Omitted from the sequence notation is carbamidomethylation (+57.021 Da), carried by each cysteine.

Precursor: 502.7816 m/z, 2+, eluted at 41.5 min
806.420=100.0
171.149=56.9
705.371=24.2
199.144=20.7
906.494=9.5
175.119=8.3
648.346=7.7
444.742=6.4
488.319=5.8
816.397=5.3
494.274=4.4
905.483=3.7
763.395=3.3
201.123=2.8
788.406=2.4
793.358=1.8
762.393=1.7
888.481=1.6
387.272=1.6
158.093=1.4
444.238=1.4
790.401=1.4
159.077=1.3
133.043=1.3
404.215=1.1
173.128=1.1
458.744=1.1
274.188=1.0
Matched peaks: y1 +R (175.119) | y2 +V (274.188) | y3 +L (387.272) | y4 +T (488.319) | y5 +C (648.346) | y6 +G (705.371) | y7 +T (806.420) | y8 +V (905.483) | b2 +VV (199.144) | y1-17 (158.093) | y7-18 (788.406) | y8-18^2 (444.238) | a2 (171.149) | precursor-17^2 (494.274) | TG internal (159.077) | VT-28 internal (173.128) | VT internal (201.123) | immonium C(cam) (133.043)
Candidate peptides: {"VVTGCTLVR": "confident"}
PTMs: only the fixed ones | Formula: C42H77N13O13S | Explained intensity: 88% | Protein match: Dynein heavy chain at 62B (Dhc62B, Q7KVA7) | Protein's organism: Drosophila melanogaster

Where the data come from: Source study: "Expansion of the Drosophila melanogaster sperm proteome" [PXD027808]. The sample under study is from Drosophila melanogaster. Enzyme used for proteolysis: trypsin. The spectra were recorded on Q Exactive.